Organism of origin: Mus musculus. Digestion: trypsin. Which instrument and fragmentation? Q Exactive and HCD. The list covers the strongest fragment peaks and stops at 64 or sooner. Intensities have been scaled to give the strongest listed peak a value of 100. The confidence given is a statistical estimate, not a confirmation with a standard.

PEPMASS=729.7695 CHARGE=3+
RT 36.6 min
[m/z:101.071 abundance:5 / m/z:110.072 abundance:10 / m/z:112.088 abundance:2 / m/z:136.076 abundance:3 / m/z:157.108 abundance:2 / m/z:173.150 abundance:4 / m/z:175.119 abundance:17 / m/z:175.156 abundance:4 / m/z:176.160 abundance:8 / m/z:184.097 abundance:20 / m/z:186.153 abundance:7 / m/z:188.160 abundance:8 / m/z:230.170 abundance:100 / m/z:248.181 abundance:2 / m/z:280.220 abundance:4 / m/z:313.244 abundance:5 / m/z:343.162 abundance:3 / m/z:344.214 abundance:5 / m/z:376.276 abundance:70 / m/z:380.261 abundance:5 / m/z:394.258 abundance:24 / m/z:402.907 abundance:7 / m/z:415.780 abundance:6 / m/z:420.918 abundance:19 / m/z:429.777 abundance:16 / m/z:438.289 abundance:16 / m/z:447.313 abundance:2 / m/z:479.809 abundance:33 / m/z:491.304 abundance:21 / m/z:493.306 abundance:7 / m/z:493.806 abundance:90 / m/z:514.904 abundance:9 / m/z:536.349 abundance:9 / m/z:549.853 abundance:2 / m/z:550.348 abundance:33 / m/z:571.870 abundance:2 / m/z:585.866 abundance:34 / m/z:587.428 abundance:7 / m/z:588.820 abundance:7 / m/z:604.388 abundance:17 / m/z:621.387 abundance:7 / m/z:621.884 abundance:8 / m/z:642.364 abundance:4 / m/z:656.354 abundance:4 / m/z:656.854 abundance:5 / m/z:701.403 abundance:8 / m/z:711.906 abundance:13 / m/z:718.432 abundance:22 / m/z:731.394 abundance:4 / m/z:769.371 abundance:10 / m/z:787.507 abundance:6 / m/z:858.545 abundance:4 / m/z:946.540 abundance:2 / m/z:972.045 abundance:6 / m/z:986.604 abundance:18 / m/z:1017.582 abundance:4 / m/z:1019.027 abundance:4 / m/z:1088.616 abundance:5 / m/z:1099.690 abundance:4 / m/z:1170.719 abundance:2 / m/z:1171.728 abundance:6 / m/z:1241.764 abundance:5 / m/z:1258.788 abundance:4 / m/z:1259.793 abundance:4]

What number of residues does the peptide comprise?
Its length is 13 residues.

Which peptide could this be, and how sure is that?
[+229.1629]-K[+229.1629]AEAQIAAK[+100.0160]NLDK[+229.1629], probability 90%

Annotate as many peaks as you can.
101.071: Q immonium, 230.170: whole tag, 343.162: int(K[+100.0160]N), 376.276: y1, 394.258: b3++, 429.777: b4++, 491.304: y2, 493.806: b5++, 550.348: b6++, 585.866: b7++, 587.428: b1, 604.388: y3, 621.387: b8++, 621.884: b8++ isotope, 701.403: y4-NH3, 718.432: y4, 787.507: b3, 858.545: b4, 946.540: y5, 986.604: b5, 1017.582: y6, 1088.616: y7, 1099.690: b6, 1170.719: b7, 1241.764: b8

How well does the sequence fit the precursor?
The mass error is -0.6 ppm, as the calculated m/z is 729.7699.